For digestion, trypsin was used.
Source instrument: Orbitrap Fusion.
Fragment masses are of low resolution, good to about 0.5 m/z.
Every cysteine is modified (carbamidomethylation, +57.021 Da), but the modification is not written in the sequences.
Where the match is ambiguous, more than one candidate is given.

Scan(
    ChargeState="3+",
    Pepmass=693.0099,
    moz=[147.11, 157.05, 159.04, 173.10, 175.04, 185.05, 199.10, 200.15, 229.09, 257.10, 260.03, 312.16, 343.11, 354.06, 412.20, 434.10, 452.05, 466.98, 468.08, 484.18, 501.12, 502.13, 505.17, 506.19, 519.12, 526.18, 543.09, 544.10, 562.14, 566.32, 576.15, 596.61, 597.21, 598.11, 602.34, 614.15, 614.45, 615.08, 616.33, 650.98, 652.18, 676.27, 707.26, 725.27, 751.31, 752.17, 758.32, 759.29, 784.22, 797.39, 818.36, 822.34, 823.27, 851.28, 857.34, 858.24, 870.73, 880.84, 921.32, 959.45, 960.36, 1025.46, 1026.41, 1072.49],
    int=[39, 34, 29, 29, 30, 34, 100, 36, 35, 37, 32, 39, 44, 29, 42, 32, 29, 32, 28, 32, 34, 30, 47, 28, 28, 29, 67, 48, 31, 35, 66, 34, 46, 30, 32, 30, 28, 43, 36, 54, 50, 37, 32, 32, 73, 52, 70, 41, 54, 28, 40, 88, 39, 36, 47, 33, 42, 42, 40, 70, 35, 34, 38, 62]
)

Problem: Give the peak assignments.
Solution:
| m/z | ion |
|---|---|
| 147.11 | y1 |
| 434.10 | y4 |
| 505.17 | y5 |
| 652.18 | y6 |
| 751.31 | y7 |
| 822.34 | y8 |
| 921.32 | y9 |
| 501.12 | b4 |
| 614.15 | b5 |
| 1025.46 | b10 |
| 823.27 | y8 iso1 |

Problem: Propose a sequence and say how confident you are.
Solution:
1. LMQQLPAGGEMVAVM(ox)ASEAK (near certain, 99%)

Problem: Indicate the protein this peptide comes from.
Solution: Beta-ketoacyl synthase (Tery_3819, Q10Y11), residues 673 to 692 (not unique: other genes encoding it, 1).

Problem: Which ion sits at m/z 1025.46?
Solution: The ion b10 accounts for m/z 1025.46: the first 10 residues (LMQQLPAGGE), charge 1+.

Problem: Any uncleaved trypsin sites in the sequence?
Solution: Missed cleavages: none.